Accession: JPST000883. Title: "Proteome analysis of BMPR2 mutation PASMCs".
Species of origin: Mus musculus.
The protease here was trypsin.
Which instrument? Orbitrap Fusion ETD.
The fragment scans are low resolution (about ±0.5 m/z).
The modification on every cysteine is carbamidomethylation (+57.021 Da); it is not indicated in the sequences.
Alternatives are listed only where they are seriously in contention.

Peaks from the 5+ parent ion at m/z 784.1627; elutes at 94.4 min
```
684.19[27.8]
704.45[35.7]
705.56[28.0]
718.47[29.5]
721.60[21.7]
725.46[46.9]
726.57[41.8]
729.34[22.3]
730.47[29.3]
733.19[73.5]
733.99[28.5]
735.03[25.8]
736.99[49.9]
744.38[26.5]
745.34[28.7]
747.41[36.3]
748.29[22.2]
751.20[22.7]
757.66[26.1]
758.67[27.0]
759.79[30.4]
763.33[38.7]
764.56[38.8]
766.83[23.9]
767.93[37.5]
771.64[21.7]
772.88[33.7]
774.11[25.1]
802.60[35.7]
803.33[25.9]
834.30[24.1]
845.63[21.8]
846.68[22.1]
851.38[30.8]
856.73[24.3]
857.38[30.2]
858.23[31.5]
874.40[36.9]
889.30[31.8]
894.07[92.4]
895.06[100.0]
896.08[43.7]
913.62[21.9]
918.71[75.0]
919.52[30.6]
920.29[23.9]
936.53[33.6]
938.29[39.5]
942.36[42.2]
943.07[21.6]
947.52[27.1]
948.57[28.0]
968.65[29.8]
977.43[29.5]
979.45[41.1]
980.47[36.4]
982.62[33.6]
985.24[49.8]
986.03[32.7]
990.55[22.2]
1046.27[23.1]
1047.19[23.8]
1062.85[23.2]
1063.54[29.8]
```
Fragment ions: 763.33: y6 | 851.38: b7 | 834.30: b7-NH3
Top candidate: EMEENFALEAANYQDTIGRLQDEIQNMKEEMAR [fairly high, 90%]
Modifications: none
Chemical formula: C163H258N46O60S3
Calculated mass: 3915.7714 Da
Precursor mass error: +1.5 ppm
Share of listed intensity explained: 4%
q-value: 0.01
Source protein: Vimentin (Vim, P20152)
Protein positions: 346-378
Species: Mus musculus
Residues whose order the peaks leave open: E1-A7, L8-M27, K28-R33